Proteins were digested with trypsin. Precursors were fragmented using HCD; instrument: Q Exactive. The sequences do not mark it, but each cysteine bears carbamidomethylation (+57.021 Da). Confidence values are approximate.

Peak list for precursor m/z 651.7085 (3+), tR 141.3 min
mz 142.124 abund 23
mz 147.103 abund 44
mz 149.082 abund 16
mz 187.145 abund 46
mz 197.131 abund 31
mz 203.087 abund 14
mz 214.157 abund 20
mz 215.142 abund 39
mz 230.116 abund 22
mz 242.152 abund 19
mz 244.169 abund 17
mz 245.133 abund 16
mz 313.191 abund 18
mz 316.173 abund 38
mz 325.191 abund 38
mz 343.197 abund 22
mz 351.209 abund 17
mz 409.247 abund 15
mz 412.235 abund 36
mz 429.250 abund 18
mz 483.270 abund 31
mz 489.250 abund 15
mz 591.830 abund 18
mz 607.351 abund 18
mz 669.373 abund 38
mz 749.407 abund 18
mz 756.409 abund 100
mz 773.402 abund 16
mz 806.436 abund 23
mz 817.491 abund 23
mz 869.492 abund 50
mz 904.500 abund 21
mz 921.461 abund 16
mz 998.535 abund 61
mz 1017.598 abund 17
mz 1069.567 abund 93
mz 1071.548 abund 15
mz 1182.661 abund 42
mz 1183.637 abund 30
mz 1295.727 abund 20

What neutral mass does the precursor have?
The expression (m/z − 1.00728) × 3 evaluates to 1952.104 Da.

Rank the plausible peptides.
1) LTQLAMLLAEISSVAHQK - 0.99

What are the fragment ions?
m/z 756.409: y7+
m/z 1069.567: y10+
m/z 998.535: y9+
m/z 869.492: y8+
m/z 187.145: a2+
m/z 1182.661: y11+
m/z 215.142: b2+
m/z 325.191: b3-H2O+
m/z 316.173: int LAM
m/z 669.373: y6+
m/z 412.235: y3+
m/z 197.131: b2-H2O+
m/z 483.270: y4+
m/z 343.197: b3+
m/z 230.116: int TQ
m/z 214.157: int QL-CO
m/z 1295.727: y12+
m/z 242.152: int QL
m/z 591.830: y11++
m/z 749.407: y14++
m/z 313.191: int QLA
m/z 245.133: int ML
m/z 203.087: int AM

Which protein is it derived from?
Protein angel homolog 2 (ANGEL2, Q5VTE6), residues 322 to 339.

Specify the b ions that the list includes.
b2 and b3.

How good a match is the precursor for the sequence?
Since the calculated m/z is 651.6994, the error works out to +13.9 ppm.